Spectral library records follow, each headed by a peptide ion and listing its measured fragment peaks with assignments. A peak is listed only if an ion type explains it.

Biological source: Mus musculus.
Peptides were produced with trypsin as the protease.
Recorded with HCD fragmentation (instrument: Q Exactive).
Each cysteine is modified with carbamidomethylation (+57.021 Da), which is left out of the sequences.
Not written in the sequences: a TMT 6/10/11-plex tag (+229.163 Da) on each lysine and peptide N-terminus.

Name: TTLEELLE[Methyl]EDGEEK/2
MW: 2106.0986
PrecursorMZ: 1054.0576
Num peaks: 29
230.170 100 intact tag
303.223 14 a1
331.218 27 b1
376.276 49 y1
404.271 8 a2
414.255 9 b2-H2O
432.266 30 b2
487.308 4 y2-H2O
505.319 24 y2
517.356 10 a3
527.340 6 b3-H2O
545.350 18 b3
646.397 9 a4
674.393 38 b4
691.383 59 y4
775.442 12 a5
803.435 49 b5
806.409 12 y5
888.525 6 a6
916.520 29 b6
935.450 8 y6
1029.605 12 b7
1045.551 5 parent-NH3++
1078.510 11 y7
1172.665 5 b8
1191.591 7 y8
1192.600 7 y8 13C
1416.729 6 b10
1417.735 6 b10 13C
Confidence: 0.90

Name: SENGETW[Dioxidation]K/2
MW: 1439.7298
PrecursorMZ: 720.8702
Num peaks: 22
230.171 100 intact tag
289.208 9 a1
317.203 20 b1
376.276 18 y1
418.250 11 a2
446.246 21 b2
532.294 4 a3
560.287 9 b3
577.319 24 y2-NH3
594.345 8 y2
617.308 8 b4
695.393 13 y3
711.869 6 parent-H2O++
712.363 7 parent-NH3++
718.357 7 a5
746.352 16 b5
847.400 6 b6
864.428 11 y5-NH3
881.458 10 y5
978.476 4 y6-NH3
995.499 7 y6
1065.469 3 b7
Confidence: 0.90

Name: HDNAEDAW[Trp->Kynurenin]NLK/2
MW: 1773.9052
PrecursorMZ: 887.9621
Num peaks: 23
110.072 4 imm H
230.171 100 intact tag
339.235 12 a1
367.230 22 b1
376.276 36 y1
482.257 43 b2
489.361 15 y2
586.378 2 y3-NH3
596.299 13 b3
603.402 12 y3
639.341 5 a4
667.336 9 b4
776.452 8 y4-NH3
796.379 8 b5
864.513 21 y5
878.950 2 parent-H2O++
911.408 31 b6
979.545 4 y6
982.442 6 b7
1108.580 2 y7
1276.641 2 y9-NH3
1286.562 4 b9
1293.664 4 y9
Confidence: 0.90

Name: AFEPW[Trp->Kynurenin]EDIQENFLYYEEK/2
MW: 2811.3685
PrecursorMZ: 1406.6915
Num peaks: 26
120.081 7 imm F
136.076 4 imm Y
230.170 100 intact tag
273.212 32 a1
288.134 9 int PW[Trp->Kynurenin]
301.207 60 b1
376.275 25 y1
417.177 4 int EPW[Trp->Kynurenin]
420.280 21 a2
448.275 40 b2
487.307 3 y2-H2O
505.318 17 y2
532.204 7 int PW[Trp->Kynurenin]ED
549.323 27 a3
577.318 48 b3
616.350 3 y3-H2O
634.361 11 y3
674.372 3 b4
797.424 13 y4
864.444 3 b5
960.486 11 y5
965.490 2 a6
993.490 4 b6
1073.566 4 y6
1108.515 13 b7
1220.637 3 y7
Confidence: 0.90